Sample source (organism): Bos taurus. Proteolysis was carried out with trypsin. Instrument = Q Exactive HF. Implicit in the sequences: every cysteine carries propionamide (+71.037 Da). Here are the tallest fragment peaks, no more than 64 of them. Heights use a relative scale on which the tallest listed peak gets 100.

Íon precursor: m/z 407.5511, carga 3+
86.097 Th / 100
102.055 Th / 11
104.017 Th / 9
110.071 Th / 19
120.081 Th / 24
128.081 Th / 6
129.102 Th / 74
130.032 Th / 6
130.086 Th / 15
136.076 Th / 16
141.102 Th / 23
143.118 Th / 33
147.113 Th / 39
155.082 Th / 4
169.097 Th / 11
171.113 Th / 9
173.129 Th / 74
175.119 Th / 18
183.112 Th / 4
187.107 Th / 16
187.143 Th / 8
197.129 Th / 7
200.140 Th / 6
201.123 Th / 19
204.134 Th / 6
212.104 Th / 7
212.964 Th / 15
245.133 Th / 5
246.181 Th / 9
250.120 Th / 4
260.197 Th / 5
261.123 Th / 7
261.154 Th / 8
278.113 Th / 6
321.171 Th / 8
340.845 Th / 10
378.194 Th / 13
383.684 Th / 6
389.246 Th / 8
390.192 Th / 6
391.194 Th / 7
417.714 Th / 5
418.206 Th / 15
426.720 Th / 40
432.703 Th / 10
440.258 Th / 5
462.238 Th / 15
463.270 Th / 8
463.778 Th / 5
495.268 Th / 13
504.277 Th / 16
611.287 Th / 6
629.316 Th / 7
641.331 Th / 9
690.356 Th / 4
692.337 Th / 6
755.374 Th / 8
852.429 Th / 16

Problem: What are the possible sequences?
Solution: SLPAPNHDTLR 99%

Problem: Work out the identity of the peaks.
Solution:
86.10: immonium L/I
110.07: immonium H
141.10: internal-PA-CO
169.10: internal-PA
173.13: a2
175.12: y1
183.11: b2-H2O
201.12: b2
212.10: internal-PN
321.17: y5++
340.85: y9+++
378.19: y6++
389.25: y3
417.71: y7-H2O++
418.21: y7-NH3++
426.72: y7++
462.24: y8++
504.28: y4
641.33: y5
755.37: y6
852.43: y7